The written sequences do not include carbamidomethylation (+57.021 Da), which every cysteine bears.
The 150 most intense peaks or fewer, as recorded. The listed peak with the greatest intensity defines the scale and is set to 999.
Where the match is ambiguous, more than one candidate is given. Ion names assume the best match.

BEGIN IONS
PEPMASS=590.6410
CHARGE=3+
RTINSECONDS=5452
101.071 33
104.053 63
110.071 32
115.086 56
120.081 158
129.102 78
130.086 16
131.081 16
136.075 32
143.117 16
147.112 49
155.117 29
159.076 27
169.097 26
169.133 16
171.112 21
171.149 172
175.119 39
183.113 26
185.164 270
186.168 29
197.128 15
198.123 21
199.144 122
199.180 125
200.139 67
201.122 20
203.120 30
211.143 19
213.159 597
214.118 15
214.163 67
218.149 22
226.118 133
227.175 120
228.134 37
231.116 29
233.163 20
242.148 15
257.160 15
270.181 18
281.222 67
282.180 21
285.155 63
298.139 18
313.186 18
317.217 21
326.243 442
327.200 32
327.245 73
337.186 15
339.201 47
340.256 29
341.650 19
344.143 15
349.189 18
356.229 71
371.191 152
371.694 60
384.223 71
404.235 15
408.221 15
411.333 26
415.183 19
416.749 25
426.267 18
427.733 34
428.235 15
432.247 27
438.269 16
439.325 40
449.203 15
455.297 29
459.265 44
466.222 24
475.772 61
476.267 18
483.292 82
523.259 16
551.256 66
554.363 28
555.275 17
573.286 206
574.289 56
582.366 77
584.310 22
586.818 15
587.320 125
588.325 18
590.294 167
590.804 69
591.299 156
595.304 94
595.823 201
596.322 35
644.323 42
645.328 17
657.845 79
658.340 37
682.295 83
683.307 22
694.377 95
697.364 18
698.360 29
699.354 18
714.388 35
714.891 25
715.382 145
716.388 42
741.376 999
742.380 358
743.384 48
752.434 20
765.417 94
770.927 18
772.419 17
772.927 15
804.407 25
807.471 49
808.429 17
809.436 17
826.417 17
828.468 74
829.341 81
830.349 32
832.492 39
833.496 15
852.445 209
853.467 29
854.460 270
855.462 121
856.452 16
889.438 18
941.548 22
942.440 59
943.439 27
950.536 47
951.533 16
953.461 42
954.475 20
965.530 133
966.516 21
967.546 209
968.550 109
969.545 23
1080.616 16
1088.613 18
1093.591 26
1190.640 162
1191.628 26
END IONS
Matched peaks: 175.119 = y(1)+ +R, 459.265 = y(4)+ +ANV, 587.320 = y(5)+ +Q, 715.382 = y(6)+ +Q, 828.468 = y(7)+ +I, 941.548 = y(8)+ +L, 1088.613 = y(9)+ +F, 551.256 = b(5)+, 682.295 = b(6)+ +M, 341.650 = b(6)++, 415.183 = b(7)++ +F, 942.440 = b(8)+ +L, 257.160 = y(2)-NH3+, 698.360 = y(6)-NH3+, 523.259 = a(5)+, 101.071 = Q immonium, 104.053 = M immonium, 110.071 = H immonium, 120.081 = F immonium, 588.325 = y(5)+ M+1, 716.388 = y(6)+ M+1, 943.439 = b(8)+ M+1
Peptide call: HDANIMFLIQQANVR
Reliability: very likely
Modified residues: none
Monoisotopic mass: 1768.9043 Da
Precursor error: -1.8 ppm
Matched intensity: 11%
Backbone bonds with an ion: 8 of 14
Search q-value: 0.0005
Measured neutral mass: 1768.901 Da
Probable second peptide in the scan: VVAGVGVPQLSAVYDVAK, charge 3, m/z 591.34; its peaks: 147.112 = y(1)+, 199.144 = b(2)+, 218.149 = y(2)+, 270.181 = b(3)+, 317.217 = y(3)+, 327.200 = b(4)+, 426.267 = b(5)+, 483.292 = b(6)+, 595.304 = y(5)+, 694.377 = y(6)+, 807.471 = b(9)+, 852.445 = y(8)+, 965.530 = y(9)+, 1190.640 = y(11)+

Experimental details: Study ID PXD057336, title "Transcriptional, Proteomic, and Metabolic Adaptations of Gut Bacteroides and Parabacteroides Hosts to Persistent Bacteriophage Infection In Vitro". The protease here was trypsin. How were the spectra acquired? On Orbitrap Exploris 480, using HCD.